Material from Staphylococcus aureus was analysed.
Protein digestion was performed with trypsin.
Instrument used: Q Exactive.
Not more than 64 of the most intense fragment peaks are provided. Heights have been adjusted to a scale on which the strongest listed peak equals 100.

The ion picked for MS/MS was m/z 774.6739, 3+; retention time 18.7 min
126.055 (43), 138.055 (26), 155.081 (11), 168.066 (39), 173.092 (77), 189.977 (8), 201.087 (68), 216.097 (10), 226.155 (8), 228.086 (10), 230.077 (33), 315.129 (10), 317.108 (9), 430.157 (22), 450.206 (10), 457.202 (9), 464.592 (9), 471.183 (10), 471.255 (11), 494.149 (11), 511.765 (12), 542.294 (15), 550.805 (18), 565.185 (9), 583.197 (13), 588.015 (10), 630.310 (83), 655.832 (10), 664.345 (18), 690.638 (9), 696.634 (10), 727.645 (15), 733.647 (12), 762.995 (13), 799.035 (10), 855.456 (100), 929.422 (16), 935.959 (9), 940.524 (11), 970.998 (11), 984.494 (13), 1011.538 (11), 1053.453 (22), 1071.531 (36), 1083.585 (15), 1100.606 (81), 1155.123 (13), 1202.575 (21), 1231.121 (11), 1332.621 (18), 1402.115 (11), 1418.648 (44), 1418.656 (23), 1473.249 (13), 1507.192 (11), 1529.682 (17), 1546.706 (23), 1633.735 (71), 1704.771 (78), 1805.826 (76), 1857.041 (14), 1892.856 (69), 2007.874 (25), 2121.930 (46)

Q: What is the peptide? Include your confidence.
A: AENDSTASQSEMSEPKPQEEK
Reliability: almost certain, 99%
Lower-ranked matches: none

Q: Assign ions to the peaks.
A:
mz,ion
855.456,y7
630.310,y5
1704.771,y15
173.092,a2
1805.826,y16
1633.735,y14
1892.856,y17
201.087,b2
2121.930,y19
1418.648,y12
1071.531,y9
230.077,internal ND
2007.874,y18
1546.706,y13
430.157,b4
1202.575,y10
1529.682,y13-NH3
984.494,y8
216.097,internal SQ
315.129,b3
317.108,internal NDS
226.155,internal PK

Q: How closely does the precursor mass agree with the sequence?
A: Calc. m/z 774.6728, error +1.4 ppm.

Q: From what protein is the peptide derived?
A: Uncharacterized protein SAV0385 (SAV0385, P60854), residues 288 to 308.

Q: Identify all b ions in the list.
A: b2, b3 and b4.